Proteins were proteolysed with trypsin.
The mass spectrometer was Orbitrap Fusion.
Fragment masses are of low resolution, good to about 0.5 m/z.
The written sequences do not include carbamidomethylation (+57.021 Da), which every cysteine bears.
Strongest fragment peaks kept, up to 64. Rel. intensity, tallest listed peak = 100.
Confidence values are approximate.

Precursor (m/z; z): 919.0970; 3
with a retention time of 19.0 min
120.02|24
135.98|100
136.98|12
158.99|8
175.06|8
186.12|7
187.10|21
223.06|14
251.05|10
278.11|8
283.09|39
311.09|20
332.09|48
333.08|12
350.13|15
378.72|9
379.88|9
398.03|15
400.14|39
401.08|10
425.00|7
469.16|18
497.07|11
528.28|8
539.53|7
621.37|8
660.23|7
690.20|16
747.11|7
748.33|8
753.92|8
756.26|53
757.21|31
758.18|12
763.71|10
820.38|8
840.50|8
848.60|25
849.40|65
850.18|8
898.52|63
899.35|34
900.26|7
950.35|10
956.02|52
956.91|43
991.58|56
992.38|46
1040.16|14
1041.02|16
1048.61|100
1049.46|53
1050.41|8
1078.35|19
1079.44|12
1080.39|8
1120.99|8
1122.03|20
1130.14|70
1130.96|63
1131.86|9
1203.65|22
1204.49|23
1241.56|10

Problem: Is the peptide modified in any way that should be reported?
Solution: No reportable modification.

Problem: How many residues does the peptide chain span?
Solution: 24 residues.

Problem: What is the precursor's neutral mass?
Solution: By the relation M = (m/z − 1.00728) × 3, M is 2754.269 Da.

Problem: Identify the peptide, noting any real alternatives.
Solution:
1) VSYFYNADVGNFHYGAGHPMKPQR, 99%

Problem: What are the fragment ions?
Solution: y1 +R 175.06, y3 +PQ 400.14, y4 +K 528.28, y6 +PM 756.26, y8 +GH 950.35, y10 +GA 1078.35, y10^2 539.53, y11 +Y 1241.56, y11^2 621.37, y12^2 +H 690.20, y13^2 +F 763.71, y14^2 +N 820.38, y15^2 +G 849.40, y16^2 +V 898.52, y17^2 +D 956.02, y18^2 +A 991.58, y19^2 +N 1048.61, y20^2 +Y 1130.14, y20^3 753.92, y21^2 +F 1203.65, b2 +VS 187.10, b3 +Y 350.13, b4 +F 497.07, b5 +Y 660.23, y20-H2O^2 1120.99, b3-H2O 332.09, a2 158.99, a4 469.16, Imm-F 120.02, Imm-Y 135.98, y3 iso1 401.08, y6 iso1 757.21, y10 iso1 1079.44

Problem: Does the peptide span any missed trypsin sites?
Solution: None present.

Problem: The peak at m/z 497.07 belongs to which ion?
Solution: The signal at m/z 497.07 is annotated b4: the first 4 residues (VSYF), charge 1+.